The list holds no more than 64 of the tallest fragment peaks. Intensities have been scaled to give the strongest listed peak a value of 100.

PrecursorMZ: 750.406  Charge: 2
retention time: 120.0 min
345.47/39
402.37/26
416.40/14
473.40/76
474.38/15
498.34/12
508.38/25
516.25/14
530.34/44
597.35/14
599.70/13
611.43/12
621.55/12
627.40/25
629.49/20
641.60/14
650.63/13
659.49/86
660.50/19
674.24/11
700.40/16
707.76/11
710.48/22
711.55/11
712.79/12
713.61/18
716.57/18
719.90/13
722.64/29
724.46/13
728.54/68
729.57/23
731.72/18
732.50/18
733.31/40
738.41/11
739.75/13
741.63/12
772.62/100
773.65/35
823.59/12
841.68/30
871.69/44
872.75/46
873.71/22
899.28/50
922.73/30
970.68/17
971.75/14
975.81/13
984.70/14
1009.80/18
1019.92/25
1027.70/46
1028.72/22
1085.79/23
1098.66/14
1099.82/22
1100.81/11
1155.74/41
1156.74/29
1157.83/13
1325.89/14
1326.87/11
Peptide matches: no peptide assigned
Neutral mass: 1498.797 Da

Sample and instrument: Origin (species): Homo sapiens. Experimental condition: material: carotid atherosclerotic plaque tissue; clinical group: carotid atherosclerosis; method: SDS-PAGE in-gel tryptic digest, label-free LC-MS/MS; fraction: gel band 1. Digested with trypsin. Tandem mass spectra were obtained by CID. Fragment tolerance: 0.5 m/z.